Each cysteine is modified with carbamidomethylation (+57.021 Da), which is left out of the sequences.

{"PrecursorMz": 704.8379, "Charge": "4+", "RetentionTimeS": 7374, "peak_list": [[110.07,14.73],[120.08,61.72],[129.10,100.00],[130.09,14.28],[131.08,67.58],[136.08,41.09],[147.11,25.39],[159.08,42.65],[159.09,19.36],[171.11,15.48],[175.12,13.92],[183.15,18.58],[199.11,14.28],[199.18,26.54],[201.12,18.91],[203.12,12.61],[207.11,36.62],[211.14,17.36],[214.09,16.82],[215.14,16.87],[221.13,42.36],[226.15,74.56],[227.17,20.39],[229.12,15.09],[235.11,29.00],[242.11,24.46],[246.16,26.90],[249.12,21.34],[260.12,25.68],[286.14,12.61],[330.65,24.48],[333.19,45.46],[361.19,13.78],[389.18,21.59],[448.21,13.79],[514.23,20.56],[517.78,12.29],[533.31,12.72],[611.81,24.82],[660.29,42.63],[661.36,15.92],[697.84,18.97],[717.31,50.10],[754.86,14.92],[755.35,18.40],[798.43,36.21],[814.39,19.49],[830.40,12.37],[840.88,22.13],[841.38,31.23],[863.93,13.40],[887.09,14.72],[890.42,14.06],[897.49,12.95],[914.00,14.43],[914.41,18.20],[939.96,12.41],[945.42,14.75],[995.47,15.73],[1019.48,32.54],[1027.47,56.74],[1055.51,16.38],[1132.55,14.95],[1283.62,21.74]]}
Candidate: SATFMPKPLYGDNGN[Deamidated]GMHVHQSIWK, highly likely; SATFMPKPLYGDN[Deamidated]GNGMHVHQSIWK, less likely
Positional isomers that this scan does not fully resolve.
Molecular formula: C126H186N34O36S2; Precursor mass error: +0.5 ppm; Bonds covered: 14 of 24; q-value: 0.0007; Measured neutral mass: 2815.322 Da; Order not shown by the fragments: S1-A2, F4-K7, P8-Y10, G11-D12, G14-N15, G16-M17, S22-I23
Ion assignments for the leading candidate:
Imm-H	110.07
Imm-F	120.08
y1-H2O	129.10
y1-NH3	130.09
a2	131.08
Imm-Y	136.08
y1	147.11
b2	159.08
Imm-W	159.09
b3-H2O	242.11
b3	260.12
y2	333.19
b4-H2O	389.18
y8^2	517.78
y4	533.31
y10^2	611.81
y5	661.36
y12^2	697.84
y13^2	754.86
y6	798.43
y15^2	840.88
y15^2+i	841.38
y7	897.49
y18^2	1027.47

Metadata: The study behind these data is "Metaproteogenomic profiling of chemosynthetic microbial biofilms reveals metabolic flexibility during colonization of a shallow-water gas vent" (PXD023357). Conditions of this sample: organism: microbial mat metagenome (Epsilon- and Gammaproteobacteria); material: filamentous microbial biofilm; setting: shallow-water marine gas vent, about 3 m depth; extract: total protein, Laemmli buffer and urea, in-gel trypsin digest; method: label-free nanoLC-MS/MS, C18, Q Exactive HF, data-dependent acquisition. The protease used was trypsin.